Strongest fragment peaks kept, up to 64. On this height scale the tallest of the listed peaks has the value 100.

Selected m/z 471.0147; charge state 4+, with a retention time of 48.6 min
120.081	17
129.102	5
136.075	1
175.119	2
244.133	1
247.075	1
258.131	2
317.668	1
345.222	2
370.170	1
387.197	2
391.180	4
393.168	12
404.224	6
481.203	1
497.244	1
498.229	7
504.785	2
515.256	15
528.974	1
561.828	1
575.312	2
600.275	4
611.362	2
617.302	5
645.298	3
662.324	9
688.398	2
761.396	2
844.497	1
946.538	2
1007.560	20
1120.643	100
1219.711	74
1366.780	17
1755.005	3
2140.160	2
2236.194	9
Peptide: KSGNQFVLYRITEVAR
Reliability: 0.99
PTMs: none | Formula: C84H137N25O24 | Calculated mass: 1880.0268 Da | Mass error: +1.5 ppm | Bonds covered: 10 of 15 | Neutral mass: 1880.030 Da | Residues the ladder does not order: K1-N4, T12-E13, V14-A15
Explained peaks:
- 120.081: immonium F
- 136.075: immonium Y
- 175.119: y1
- 258.131: b5++
- 345.222: y3
- 370.170: b4-NH3
- 387.197: b4
- 497.244: b5-H2O
- 498.229: b5-NH3
- 515.256: b5
- 575.312: y5
- 645.298: b6-NH3
- 662.324: b6
- 688.398: y6
- 761.396: b7
- 844.497: y7
- 1007.560: y8
- 1120.643: y9
- 1219.711: y10
- 1366.780: y11

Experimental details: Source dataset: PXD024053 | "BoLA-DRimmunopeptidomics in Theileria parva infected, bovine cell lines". The biological material was derived from Bos taurus. Digestion enzyme: none used.